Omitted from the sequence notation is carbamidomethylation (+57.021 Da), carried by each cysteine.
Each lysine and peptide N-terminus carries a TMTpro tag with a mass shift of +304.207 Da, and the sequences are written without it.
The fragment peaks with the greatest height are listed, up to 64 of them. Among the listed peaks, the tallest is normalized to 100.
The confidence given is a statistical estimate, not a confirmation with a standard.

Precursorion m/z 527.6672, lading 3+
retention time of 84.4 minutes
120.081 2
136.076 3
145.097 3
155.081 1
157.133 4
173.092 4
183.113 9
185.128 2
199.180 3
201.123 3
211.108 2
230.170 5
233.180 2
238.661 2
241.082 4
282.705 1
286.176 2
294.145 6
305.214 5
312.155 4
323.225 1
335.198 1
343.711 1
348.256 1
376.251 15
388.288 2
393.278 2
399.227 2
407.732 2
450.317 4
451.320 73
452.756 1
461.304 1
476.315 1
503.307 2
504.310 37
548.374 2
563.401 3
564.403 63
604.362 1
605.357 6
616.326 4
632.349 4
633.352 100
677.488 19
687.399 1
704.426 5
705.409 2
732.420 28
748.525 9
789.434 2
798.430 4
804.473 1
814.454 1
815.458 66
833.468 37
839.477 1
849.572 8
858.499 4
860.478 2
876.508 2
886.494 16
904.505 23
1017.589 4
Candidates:
* AQEVTALLK: firm
Molecular formula: C59[13C]14H127N13[15N]4O20
Calculated mass: 1579.9794 Da
Matched intensity: 87%
Cleavages seen: 8 of 8
Order not shown by the fragments: none
What each peak is: 145.097 is TA-CO internal | 155.081 is TA-H2O internal | 157.133 is AL-CO internal | 173.092 is TA internal | 183.113 is VT-H2O internal | 185.128 is AL internal | 201.123 is VT internal | 282.705 is y2++ | 286.176 is TAL internal | 305.214 is whole tag | 348.256 is a1 | 376.251 is b1 | 451.320 is y1 | 476.315 is a2 | 504.310 is b2 | 564.403 is y2 | 605.357 is a3 | 616.326 is b3-NH3 | 633.352 is b3 | 677.488 is y3 | 704.426 is a4 | 732.420 is b4 | 748.525 is y4 | 815.458 is b5-H2O | 833.468 is b5 | 849.572 is y5 | 876.508 is a6 | 886.494 is b6-H2O | 904.505 is b6 | 1017.589 is b7

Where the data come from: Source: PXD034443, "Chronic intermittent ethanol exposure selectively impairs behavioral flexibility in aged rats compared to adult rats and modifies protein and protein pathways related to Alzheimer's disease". Organism: Rattus norvegicus. Conditions of this sample: material: hippocampus; time: young adult (8 weeks old at start); tmt mix: ethanol gavage and water gavage rats; fraction: 8. Proteolysis: trypsin. Data acquired on Q Exactive HF.